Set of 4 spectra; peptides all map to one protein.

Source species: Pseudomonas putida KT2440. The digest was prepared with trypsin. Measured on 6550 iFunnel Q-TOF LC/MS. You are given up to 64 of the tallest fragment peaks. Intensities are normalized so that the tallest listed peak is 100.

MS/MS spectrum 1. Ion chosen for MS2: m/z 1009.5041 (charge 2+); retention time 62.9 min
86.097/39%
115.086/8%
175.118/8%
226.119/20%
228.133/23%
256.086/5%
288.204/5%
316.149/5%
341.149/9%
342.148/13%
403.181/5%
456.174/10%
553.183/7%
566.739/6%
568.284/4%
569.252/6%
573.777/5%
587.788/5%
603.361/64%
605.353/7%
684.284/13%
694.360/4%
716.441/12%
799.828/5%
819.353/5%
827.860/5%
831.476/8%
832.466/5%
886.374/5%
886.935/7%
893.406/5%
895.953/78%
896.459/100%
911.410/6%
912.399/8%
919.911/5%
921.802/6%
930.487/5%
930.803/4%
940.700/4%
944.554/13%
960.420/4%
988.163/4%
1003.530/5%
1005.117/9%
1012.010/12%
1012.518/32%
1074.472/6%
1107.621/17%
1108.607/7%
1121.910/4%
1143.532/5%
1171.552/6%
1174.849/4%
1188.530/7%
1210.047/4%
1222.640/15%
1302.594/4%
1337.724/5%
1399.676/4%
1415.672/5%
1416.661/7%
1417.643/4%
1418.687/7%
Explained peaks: y_1+ +R = 175.118; y_2+ +L = 288.204; y_5+ +PAF = 603.361; y_6+ +I = 716.441; y_7+ +D = 831.476; y_8+ +L = 944.554; y_9+ +Y = 1107.621; y_10+ +D = 1222.640; y_15++ = 895.953; b_2+ +LN = 228.133; b_8+ = 911.410; b_9+ +Y = 1074.472; b_11+ +LD = 1302.594; b_12+ +I = 1415.672; y_15-H2O++ = 886.935; b_8-H2O+ = 893.406; int(PQ) = 226.119; int(PQDD) = 456.174; int(PQDDL) = 569.252; int(PQDDLD) = 684.284; imm L/I = 86.097; y_15++ iso1 = 896.459
Shortlist:
* LNPQDDLDYLDIPAFLR (almost certain, 99%)

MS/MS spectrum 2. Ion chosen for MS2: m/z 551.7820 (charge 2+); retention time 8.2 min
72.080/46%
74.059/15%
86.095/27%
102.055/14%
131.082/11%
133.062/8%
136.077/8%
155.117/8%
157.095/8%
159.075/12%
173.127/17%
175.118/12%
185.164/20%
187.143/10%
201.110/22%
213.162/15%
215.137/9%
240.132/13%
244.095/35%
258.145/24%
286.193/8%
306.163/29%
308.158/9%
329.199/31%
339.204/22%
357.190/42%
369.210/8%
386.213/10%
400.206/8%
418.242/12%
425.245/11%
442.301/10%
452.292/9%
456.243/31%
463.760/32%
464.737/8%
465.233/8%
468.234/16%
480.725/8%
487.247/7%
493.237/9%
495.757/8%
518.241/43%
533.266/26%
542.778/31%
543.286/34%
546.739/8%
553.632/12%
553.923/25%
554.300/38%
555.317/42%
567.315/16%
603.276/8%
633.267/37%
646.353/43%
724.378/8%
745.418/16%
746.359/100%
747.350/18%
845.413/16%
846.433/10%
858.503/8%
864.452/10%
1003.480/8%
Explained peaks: y_1+ +R = 175.118; y_2+ +M = 306.163; y_4+ +PD = 518.241; y_5+ +D = 633.267; y_6+ +I = 746.359; y_7+ +V = 845.413; y_9+ +GT = 1003.480; b_2+ +VG = 157.095; b_3+ +T = 258.145; y_8-H2O++ = 464.737; y_9-H2O++ = 493.237; b_3-H2O+ = 240.132; b_4-H2O+ = 339.204; b_5-H2O+ = 452.292; b_6-H2O+ = 567.315; parent-H2O++ = 542.778; imm V = 72.080; imm T = 74.059; imm L/I = 86.095
Shortlist:
* VGTVIDPDMR (highly likely, 90%)

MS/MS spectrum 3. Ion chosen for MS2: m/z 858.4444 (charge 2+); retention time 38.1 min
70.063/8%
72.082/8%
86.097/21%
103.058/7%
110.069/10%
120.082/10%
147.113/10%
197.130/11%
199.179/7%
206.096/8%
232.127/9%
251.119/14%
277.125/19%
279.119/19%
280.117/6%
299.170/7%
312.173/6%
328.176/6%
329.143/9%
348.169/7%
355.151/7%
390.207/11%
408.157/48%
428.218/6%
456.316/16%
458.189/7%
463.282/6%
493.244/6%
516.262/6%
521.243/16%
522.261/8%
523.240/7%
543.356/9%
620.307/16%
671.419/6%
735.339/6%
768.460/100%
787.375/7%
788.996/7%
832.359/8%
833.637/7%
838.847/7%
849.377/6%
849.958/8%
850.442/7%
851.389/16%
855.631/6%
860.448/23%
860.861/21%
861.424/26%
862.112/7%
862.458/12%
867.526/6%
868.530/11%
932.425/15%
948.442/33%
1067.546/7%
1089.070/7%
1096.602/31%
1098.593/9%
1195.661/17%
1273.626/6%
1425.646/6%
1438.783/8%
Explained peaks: y_1+ +K = 147.113; y_4+ +PVI = 456.316; y_5+ +S = 543.356; y_6+ +Q = 671.419; y_7+ +P = 768.460; y_8+ +V = 867.526; y_10+ +DN = 1096.602; y_11+ +V = 1195.661; b_2+ +MF = 279.119; b_3+ +E = 408.157; b_4+ +L = 521.243; b_5+ +V = 620.307; b_6+ +D = 735.339; b_7+ +N = 849.377; b_8+ +V = 948.442; b_7-NH3+ = 832.359; a_2+ = 251.119; a_4+ = 493.244; parent-NH3++ = 849.958; int(VDN) = 329.143; imm P = 70.063; imm V = 72.082; imm L/I = 86.097; imm F = 120.082
Shortlist:
* MFELVDNVPQSPVIK (almost certain, 99%)

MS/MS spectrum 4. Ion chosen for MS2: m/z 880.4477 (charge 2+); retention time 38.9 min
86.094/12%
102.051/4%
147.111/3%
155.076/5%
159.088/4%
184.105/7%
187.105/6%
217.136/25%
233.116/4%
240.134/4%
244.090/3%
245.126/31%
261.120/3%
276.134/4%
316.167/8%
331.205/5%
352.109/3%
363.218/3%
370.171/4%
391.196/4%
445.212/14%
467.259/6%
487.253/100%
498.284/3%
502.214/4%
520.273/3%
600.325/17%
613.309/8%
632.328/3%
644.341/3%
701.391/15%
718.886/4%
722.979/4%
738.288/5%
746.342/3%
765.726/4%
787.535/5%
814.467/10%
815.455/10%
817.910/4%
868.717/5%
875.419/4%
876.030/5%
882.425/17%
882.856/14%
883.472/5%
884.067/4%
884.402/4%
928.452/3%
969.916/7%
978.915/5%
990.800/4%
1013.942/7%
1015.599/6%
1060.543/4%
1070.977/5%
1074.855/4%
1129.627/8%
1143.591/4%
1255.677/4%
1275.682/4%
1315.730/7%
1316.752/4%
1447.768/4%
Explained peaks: y_1+ +K = 147.111; y_4+ +PNE = 487.253; y_5+ +I = 600.325; y_6+ +T = 701.391; y_7+ +I = 814.467; y_10+ +DSL = 1129.627; y_12+ +SV = 1315.730; b_3+ +MLA = 316.167; b_4+ +E = 445.212; b_7+ +SVD = 746.342; b_6-H2O+ = 613.309; b_9-H2O+ = 928.452; b_12-H2O+ = 1255.677; a_2+ = 217.136; imm L/I = 86.094
Shortlist:
* MLAESVDSLITIPNEK (highly likely, 90%)

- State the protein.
  Cell division protein FtsZ (ftsZ, Q59692).

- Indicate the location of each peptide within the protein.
  MFELVDNVPQSPVIK (1-15), MLAESVDSLITIPNEK (153-168), VGTVIDPDMR (295-304), LNPQDDLDYLDIPAFLR (378-394).

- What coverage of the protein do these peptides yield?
  That is 58 of 398 residues, so 15%.